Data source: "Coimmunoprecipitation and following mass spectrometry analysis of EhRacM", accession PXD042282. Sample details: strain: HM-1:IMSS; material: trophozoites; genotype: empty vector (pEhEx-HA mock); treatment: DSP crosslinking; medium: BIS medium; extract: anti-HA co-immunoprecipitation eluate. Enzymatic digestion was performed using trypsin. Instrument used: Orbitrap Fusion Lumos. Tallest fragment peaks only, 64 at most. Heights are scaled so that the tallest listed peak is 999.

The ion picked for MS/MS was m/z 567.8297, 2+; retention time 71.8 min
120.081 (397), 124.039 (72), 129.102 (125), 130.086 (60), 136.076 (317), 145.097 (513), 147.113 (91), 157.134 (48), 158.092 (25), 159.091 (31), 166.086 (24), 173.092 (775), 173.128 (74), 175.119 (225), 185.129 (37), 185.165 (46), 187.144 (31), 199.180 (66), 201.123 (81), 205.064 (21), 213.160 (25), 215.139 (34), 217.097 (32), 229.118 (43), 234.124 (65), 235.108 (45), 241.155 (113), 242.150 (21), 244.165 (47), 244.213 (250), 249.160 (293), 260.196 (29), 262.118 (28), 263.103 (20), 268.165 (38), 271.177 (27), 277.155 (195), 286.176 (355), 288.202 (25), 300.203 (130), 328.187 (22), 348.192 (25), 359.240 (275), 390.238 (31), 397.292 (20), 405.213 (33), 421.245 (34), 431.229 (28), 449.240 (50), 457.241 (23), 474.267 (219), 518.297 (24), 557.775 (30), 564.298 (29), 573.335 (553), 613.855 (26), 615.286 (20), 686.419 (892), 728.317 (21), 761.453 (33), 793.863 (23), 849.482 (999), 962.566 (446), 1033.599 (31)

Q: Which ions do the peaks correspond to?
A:
175.119	y1
288.202	y2
359.240	y3
474.267	y4
573.335	y5
686.419	y6
849.482	y7
962.566	y8
1033.599	y9
173.092	b2
286.176	b3
449.240	b4
158.092	y1-17
271.177	y2-17
457.241	y4-17
268.165	b3-18
431.229	b4-18
145.097	a2
421.245	a4
157.134	AL-28 internal
185.129	AL internal
185.165	LV-28 internal
213.160	LV internal
249.160	LY-28 internal
277.155	LY internal
328.187	LVD internal
348.192	ALY internal
390.238	LYL internal
136.076	imm Y

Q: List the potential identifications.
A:
  TALYLVDALR (confidence 0.99)

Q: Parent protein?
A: Phosphatidylinositol-glycan biosynthesis class O protein, putative (EHI_035390, C4LXX0), residues 71 to 80 (not unique: other genes encoding it, 1).

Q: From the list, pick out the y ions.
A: y1, y2, y3, y4, y5, y6, y7, y8 and y9.